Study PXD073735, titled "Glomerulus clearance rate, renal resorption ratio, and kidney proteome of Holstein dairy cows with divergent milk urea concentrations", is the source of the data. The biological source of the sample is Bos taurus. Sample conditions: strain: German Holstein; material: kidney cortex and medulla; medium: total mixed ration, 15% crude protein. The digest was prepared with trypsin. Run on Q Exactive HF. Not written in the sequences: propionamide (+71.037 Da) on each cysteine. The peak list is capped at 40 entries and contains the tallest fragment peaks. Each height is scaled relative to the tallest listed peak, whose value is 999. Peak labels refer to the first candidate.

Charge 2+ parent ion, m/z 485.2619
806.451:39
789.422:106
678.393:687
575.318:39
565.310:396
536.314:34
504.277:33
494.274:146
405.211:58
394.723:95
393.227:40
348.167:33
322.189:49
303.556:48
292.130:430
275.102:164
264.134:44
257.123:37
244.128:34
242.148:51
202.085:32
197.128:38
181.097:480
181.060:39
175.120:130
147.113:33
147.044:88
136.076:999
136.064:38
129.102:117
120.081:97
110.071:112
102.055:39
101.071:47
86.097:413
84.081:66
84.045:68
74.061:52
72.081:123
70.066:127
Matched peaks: [(84.045, "imm(Q-NH3)"), (84.081, "imm(K-NH3)"), (86.097, "imm(L/I)"), (101.071, "imm(Q)"), (120.081, "imm(F)"), (136.076, "imm(Y)"), (175.120, "y1"), (242.148, "internal QI"), (244.128, "internal KD"), (264.134, "a2"), (275.102, "b2-NH3"), (292.130, "b2"), (322.189, "y2"), (394.723, "y6-H2O++"), (405.211, "b3"), (565.310, "y4"), (678.393, "y5"), (789.422, "y6-NH3"), (806.451, "y6")]
Suggested sequence: YQIKDFR (0.98)
Molecular formula: C45H68N12O12
Theoretical neutral mass: 968.5080 Da
Precursor mass error: +1.3 ppm
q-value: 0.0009
Precursor neutral mass: 968.509 Da
Order taken from the database: K4-D5